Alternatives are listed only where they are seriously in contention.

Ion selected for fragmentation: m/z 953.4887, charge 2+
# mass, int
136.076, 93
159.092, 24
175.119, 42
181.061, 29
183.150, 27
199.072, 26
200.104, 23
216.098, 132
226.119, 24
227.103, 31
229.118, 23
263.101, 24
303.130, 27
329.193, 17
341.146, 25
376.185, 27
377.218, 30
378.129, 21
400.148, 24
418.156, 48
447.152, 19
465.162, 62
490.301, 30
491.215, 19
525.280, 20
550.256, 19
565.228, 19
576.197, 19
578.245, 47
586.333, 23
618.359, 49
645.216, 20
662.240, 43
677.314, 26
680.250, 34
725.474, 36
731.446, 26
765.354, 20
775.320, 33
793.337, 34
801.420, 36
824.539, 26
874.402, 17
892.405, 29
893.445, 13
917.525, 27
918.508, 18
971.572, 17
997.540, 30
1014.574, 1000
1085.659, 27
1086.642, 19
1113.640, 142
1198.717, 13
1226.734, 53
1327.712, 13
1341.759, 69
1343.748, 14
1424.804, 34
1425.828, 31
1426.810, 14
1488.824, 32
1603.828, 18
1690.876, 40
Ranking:
#1 SQSDFDLVPWLQITTR (99%)
PTMs: none | Formula: C86H132N22O27 | Protein: Serine-protein kinase ATM (Atm, Q62388) | Location: 402-417 | Stretches of unproven order: S1-Q2
Peak assignments: 175.12 [y1]; 377.22 [y3]; 490.30 [y4]; 618.36 [y5]; 731.45 [y6]; 917.53 [y7]; 1014.57 [y8]; 1113.64 [y9]; 1226.73 [y10]; 1341.76 [y11]; 1488.82 [y12]; 1603.83 [y13]; 1690.88 [y14]; 216.10 [b2]; 303.13 [b3]; 418.16 [b4]; 565.23 [b5]; 680.25 [b6]; 793.34 [b7]; 892.41 [b8]; 997.54 [y8-NH3]; 199.07 [b2-NH3]; 400.15 [b4-H2O]; 662.24 [b6-H2O]; 775.32 [b7-H2O]; 874.40 [b8-H2O]; 229.12 [int. DL]; 263.10 [int. DF]; 376.19 [int. FDL]; 378.13 [int. DFD]; 465.16 [int. SDFD]; 491.22 [int. DFDL]; 525.28 [int. PWLQ]; 159.09 [imm(W)]

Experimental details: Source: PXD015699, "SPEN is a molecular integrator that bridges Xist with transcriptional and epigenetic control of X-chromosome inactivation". Sampled organism(s): Mus musculus. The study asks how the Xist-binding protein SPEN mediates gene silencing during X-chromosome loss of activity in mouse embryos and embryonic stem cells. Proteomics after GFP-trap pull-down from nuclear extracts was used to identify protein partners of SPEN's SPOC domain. Conditions of this sample: material: nuclear extract; extract: GFP-trap immunoprecipitate. Protease: trypsin. Spectra were acquired by HCD fragmentation; the instrument was Q Exactive HF-X.